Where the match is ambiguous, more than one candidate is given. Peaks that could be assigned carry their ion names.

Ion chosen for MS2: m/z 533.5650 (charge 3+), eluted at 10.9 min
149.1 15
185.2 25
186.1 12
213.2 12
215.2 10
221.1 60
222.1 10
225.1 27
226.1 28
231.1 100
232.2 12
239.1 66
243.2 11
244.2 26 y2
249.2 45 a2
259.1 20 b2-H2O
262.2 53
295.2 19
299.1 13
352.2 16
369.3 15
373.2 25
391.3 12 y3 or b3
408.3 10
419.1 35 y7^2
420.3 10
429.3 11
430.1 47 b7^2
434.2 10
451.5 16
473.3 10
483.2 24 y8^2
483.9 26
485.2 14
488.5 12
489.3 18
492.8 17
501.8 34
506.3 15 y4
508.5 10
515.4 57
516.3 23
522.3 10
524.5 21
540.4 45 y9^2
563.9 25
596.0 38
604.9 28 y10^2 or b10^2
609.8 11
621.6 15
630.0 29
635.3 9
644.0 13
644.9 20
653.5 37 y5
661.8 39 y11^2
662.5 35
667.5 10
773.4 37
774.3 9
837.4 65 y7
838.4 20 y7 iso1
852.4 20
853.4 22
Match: EFNENKPSM[+15.9949]DM[+15.9949]PK
Conf.: 0.99
PTMs: oxidation on M9 and oxidation on M11
Chemical formula: C66H103N17O25S2
Cleavages seen: 8 of 12
Protein match: Ig-like, group 2 (Ccel_3406, B8I1Q9)
Residues: 219-231
Taxon: Ruminiclostridium cellulolyticum
Neutral mass: 1597.673 Da
Order not fixed by the main ion series: E1-F2, N3-E4, D10-M11, P12-K13

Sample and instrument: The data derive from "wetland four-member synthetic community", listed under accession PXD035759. Sample conditions: organism: Ruminiclostridium cellulolyticum + Desulfovibrio vulgaris + Methanospirillum hungatei + Methanosaeta concilii; strain: H10 + Hildenborough + JF-1 + GP6; material: cells (quad-culture cell pellet); medium: modified VM medium with 10 g/L cellulose. Protease used: trypsin. Which instrument and fragmentation? LTQ Orbitrap Elite and HCD. Expect fragment mass errors of up to 0.5 m/z.